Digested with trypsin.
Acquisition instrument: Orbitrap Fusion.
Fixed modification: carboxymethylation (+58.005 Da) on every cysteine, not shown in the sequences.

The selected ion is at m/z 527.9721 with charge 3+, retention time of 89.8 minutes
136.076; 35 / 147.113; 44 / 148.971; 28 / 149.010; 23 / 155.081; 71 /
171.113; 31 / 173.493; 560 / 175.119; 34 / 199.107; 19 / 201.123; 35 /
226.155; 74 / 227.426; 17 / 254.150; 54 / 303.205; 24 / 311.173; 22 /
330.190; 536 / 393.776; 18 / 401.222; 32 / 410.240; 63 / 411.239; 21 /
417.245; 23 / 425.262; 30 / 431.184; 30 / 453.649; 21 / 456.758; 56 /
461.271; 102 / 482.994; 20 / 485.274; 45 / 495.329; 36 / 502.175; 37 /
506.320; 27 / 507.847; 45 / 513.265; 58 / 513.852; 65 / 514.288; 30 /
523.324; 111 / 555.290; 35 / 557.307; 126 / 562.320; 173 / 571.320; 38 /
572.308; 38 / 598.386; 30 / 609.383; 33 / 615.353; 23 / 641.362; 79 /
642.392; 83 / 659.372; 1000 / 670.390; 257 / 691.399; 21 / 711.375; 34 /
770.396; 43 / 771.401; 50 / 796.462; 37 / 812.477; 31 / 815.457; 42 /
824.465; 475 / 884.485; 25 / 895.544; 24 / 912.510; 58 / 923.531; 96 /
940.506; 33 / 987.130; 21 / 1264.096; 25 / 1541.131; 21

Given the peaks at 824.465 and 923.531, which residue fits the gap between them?
Observed difference: 99.066. Matching residue: valine (V). Residue mass: 99.068.

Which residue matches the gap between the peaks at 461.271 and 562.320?
The spacing comes out at 101.049. That corresponds to threonine (T), residue mass 101.048.

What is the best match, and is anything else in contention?
FPGVGVLPGVPTGTGVK (99%)

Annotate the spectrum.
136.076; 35 ? / 147.113; 44 y_1 / 148.971; 28 ? / 149.010; 23 ? / 155.081; 71 PG internal /
171.113; 31 PT-CO internal / 173.493; 560 ? / 175.119; 34 ? / 199.107; 19 PT internal / 201.123; 35 ? /
226.155; 74 ? / 227.426; 17 ? / 254.150; 54 PGV internal / 303.205; 24 y_3 / 311.173; 22 PGVG internal /
330.190; 536 y_7 2+ / 393.776; 18 ? / 401.222; 32 b_4 / 410.240; 63 PGVGV internal / 411.239; 21 ? /
417.245; 23 ? / 425.262; 30 ? / 431.184; 30 ? / 453.649; 21 ? / 456.758; 56 y_10 2+ /
461.271; 102 y_5 / 482.994; 20 ? / 485.274; 45 ? / 495.329; 36 ? / 502.175; 37 ? /
506.320; 27 ? / 507.847; 45 ? / 513.265; 58 PTGTGV internal / 513.852; 65 ? / 514.288; 30 ? /
523.324; 111 PGVGVL internal / 555.290; 35 ? / 557.307; 126 b_6 / 562.320; 173 y_6 / 571.320; 38 ? /
572.308; 38 ? / 598.386; 30 ? / 609.383; 33 ? / 615.353; 23 ? / 641.362; 79 y_7-H2O /
642.392; 83 a_7 / 659.372; 1000 y_7 / 670.390; 257 b_7 / 691.399; 21 ? / 711.375; 34 ? /
770.396; 43 ? / 771.401; 50 ? / 796.462; 37 ? / 812.477; 31 ? / 815.457; 42 y_9 /
824.465; 475 b_9 / 884.485; 25 ? / 895.544; 24 a_10 / 912.510; 58 y_10 / 923.531; 96 b_10 /
940.506; 33 ? / 987.130; 21 ? / 1264.096; 25 ? / 1541.131; 21 ?

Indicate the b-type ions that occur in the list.
b4, b6, b7, b9 and b10.

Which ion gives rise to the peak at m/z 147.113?
m/z 147.113 is y_1: the last residue (K), charge 1+.